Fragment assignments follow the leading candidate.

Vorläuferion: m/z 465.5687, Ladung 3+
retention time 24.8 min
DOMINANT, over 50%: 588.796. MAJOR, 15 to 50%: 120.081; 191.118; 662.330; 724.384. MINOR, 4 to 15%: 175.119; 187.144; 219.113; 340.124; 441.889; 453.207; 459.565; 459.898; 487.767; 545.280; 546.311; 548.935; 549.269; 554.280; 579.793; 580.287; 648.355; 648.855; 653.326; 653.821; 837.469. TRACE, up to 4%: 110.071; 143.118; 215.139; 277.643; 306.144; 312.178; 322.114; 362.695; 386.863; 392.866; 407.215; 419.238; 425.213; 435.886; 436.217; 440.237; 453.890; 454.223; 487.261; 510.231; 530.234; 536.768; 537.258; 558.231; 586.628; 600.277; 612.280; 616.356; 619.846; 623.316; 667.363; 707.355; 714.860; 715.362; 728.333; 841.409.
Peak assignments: 588.80 -> y10^2+, 191.12 -> a2, 120.08 -> F immonium, 662.33 -> y11^2+, 724.38 -> y6, 459.90 -> precursor-18^3+ M+1, 441.89 -> y11^3+, 487.77 -> y8^2+, 580.29 -> y10-17^2+, 219.11 -> b2, 459.57 -> precursor-18^3+, 579.79 -> y10-18^2+, 340.12 -> int. SDH, 554.28 -> y4, 545.28 -> y9^2+, 837.47 -> y7, 653.82 -> y11-17^2+, 175.12 -> y1, 653.33 -> y11-18^2+, 453.21 -> int. SDHI, 392.87 -> y10^3+, 312.18 -> y2, 440.24 -> y3, 419.24 -> y7^2+, 362.70 -> y6^2+, 277.64 -> y4^2+, 728.33 -> b7, 667.36 -> y5, 110.07 -> H immonium, 322.11 -> int. SDH-18, 536.77 -> y9-17^2+, 558.23 -> b5, 530.23 -> a5, 707.36 -> y6-17, 306.14 -> b3
Putative IDs: {"AFSDHIGLNQHR": "very strong"}
Formula: C60H91N21O18 | Calculated mass: 1393.6851 Da | Cleavages seen: 11 of 11 | Measured neutral mass: 1393.684 Da | Order not shown by the fragments: none

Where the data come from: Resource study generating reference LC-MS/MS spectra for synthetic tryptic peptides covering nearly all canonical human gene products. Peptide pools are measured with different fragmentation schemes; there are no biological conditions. Recorded for this sample: run type: standard. The data were collected using HCD fragmentation. Material: synthetic peptides.